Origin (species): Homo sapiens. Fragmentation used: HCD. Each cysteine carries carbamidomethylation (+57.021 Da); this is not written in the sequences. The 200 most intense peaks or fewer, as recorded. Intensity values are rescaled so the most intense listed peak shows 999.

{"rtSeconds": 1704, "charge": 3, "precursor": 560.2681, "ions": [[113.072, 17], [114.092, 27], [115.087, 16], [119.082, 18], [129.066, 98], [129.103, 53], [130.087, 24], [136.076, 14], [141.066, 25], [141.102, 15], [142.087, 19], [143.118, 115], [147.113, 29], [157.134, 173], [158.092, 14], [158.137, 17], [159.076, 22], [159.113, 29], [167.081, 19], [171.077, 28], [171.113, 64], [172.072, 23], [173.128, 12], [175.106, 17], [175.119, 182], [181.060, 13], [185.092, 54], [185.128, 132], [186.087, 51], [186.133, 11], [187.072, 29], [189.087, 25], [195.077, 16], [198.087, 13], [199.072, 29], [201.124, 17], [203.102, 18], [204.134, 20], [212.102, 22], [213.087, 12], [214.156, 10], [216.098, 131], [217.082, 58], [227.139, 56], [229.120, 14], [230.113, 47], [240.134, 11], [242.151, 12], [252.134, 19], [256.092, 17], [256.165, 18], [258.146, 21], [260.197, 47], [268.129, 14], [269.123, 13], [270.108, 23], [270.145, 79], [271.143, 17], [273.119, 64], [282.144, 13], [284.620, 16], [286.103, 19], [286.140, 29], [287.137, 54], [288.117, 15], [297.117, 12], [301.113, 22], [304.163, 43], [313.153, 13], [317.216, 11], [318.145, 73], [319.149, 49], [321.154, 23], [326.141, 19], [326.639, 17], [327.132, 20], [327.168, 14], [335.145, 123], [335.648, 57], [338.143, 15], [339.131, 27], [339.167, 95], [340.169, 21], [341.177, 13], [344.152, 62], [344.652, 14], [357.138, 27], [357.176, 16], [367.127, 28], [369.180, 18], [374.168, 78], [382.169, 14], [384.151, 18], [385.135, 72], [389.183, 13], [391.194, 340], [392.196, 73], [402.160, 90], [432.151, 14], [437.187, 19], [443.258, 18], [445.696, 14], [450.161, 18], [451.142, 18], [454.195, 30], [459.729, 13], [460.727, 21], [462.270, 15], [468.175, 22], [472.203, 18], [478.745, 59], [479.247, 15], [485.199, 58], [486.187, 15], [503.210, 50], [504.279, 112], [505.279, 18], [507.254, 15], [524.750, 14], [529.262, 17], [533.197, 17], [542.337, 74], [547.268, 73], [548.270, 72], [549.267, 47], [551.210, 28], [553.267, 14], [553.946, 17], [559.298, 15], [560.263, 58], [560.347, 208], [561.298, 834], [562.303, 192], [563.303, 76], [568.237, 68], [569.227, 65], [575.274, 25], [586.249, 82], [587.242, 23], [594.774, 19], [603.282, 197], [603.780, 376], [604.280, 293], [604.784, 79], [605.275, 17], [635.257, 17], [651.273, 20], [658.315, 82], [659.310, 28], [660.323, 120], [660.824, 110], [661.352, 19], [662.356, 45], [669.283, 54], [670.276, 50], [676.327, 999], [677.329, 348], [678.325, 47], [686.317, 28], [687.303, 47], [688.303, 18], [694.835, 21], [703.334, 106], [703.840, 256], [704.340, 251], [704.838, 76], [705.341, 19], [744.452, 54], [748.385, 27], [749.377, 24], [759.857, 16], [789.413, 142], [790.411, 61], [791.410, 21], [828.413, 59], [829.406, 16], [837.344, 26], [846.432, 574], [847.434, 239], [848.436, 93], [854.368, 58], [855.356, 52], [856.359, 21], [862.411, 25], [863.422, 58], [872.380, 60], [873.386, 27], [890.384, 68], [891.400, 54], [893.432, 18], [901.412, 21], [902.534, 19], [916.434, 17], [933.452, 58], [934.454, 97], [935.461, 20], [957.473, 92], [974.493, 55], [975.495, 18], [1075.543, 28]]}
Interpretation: TNGETTTQGLDGLSER, probability 99%
Modifications: none
Calculated mass: 1677.7806 Da
Error: +1.1 ppm
Intensity explained: 48%
Backbone bonds with an ion: 13 of 15
Protein: Fructose-bisphosphate aldolase A (ALDOA, P04075)
Taxon: Homo sapiens
Peak assignments: {"143.118": "int(GL-CO)", "158.092": "y1-NH3", "159.076": "int(GE-CO)", "171.113": "int(GL)", "172.072": "int(NG)", "173.128": "int(LS-CO)", "175.106": "int(TT-CO)", "175.119": "y1", "185.092": "int(TT-H2O)", "186.087": "int(QG)", "187.072": "int(GE)", "189.087": "int(SE-CO)", "198.087": "b2-H2O", "199.072": "b2-NH3", "201.124": "int(LS)", "203.102": "int(TT)", "212.102": "int(TQ-H2O)", "216.098": "b2", "217.082": "int(SE)", "229.120": "int(LD)", "230.113": "int(TQ)", "240.134": "int(GLS-H2O)", "256.092": "b3-NH3", "258.146": "int(GLS)", "270.108": "int(GET-H2O)", "273.119": "b3", "286.140": "int(GLD)", "287.137": "y2-NH3", "288.117": "int(GET)", "301.113": "int(NGE)", "304.163": "y2", "374.168": "y3-NH3", "384.151": "b4-H2O", "385.135": "b4-NH3", "391.194": "y3", "392.196": "y3 isotope", "402.160": "b4", "478.745": "y9-H2O++", "479.247": "y9-H2O++ isotope", "485.199": "b5-H2O", "486.187": "b5-NH3", "503.210": "b5", "504.279": "y4", "505.279": "y4 isotope", "529.262": "y10-H2O++", "586.249": "b6-H2O", "658.315": "y6-H2O", "676.327": "y6", "677.329": "y6 isotope", "694.835": "y13-H2O++", "703.840": "y13++", "704.340": "y13++ isotope", "704.838": "y13++ 2nd isotope", "705.341": "y13++ 3rd isotope", "789.413": "y7", "790.411": "y7 isotope", "791.410": "y7 2nd isotope", "828.413": "y8-H2O", "846.432": "y8", "847.434": "y8 isotope", "848.436": "y8 2nd isotope", "872.380": "b9-H2O", "873.386": "b9-H2O isotope", "890.384": "b9", "957.473": "y9-NH3", "974.493": "y9", "975.495": "y9 isotope", "1075.543": "y10"}